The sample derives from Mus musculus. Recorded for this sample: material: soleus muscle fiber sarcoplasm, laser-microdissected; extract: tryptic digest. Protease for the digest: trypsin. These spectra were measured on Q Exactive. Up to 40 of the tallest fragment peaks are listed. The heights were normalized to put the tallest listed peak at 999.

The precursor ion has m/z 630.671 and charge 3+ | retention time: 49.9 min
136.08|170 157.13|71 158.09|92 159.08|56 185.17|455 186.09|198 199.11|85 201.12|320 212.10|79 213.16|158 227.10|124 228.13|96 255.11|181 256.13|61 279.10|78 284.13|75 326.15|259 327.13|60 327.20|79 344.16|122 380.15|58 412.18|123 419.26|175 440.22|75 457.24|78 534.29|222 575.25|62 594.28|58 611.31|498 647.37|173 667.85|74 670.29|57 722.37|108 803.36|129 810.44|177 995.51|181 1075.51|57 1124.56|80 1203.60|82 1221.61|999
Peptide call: VLNASAIPEGQYIDSK(cam)K (60%); alternatively VLNASAIPEGQYIDSKK(cam) (10%); alternatively something unlisted (30%)
The doubt is over which residue is modified.
Observed mass: 1888.991 Da
Peak labels for the leading candidate: 419.26 y3 | 534.29 y4 | 647.37 y5 | 810.44 y6 | 995.51 y8 | 1124.56 y9 | 1221.61 y10 | 611.31 y10(2+) | 667.85 y11(2+) | 213.16 b2 | 327.20 b3 | 1203.60 y10-H2O | 185.17 a2 | 158.09 internal NA-CO | 159.08 internal AS | 186.09 internal NA | 199.11 internal PE-CO | 227.10 internal PE | 228.13 internal LN | 284.13 internal PEG | 344.16 internal NASA | 412.18 internal PEGQ | 575.25 internal PEGQY | 136.08 Imm-Y